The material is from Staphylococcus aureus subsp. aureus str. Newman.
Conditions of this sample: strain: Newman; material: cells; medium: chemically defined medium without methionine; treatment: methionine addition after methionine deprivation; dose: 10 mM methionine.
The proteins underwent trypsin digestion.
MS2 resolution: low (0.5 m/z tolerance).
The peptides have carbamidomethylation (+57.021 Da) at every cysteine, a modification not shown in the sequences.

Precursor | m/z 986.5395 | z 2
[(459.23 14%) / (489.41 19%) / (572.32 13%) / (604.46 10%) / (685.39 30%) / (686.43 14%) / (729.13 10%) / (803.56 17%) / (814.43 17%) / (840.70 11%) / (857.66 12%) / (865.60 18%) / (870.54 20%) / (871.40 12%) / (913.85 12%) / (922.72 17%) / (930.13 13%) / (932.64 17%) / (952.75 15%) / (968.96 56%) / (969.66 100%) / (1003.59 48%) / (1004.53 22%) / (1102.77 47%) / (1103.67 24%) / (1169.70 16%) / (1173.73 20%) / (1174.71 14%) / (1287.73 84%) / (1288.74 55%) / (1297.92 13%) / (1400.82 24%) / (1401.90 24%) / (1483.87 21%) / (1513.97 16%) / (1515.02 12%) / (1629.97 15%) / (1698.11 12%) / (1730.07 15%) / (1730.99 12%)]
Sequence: NKTDLINAVAEQADLTKK (98%)
Modified residues: none
Molecular formula: C84H146N24O30
Precursor error: +0.4 ppm
Intensity explained: 80%
Backbone bonds with an ion: 12 of 17
Organism: Staphylococcus aureus
Observed mass: 1971.064 Da
Fragment ions:
b4: 459.23
y4: 489.41
b5: 572.32
y5: 604.46
b6: 685.39
b6+i: 686.43
y7: 803.56
y16^2: 865.60
b8: 870.54
b8+i: 871.40
b17^2: 913.85
y8: 932.64
b9: 969.66
y9: 1003.59
y9+i: 1004.53
y10: 1102.77
y10+i: 1103.67
b11: 1169.70
y11: 1173.73
y11+i: 1174.71
y12: 1287.73
y12+i: 1288.74
y13: 1400.82
y13+i: 1401.90
b14: 1483.87
y14: 1513.97
y14+i: 1515.02
y16: 1730.07
y16+i: 1730.99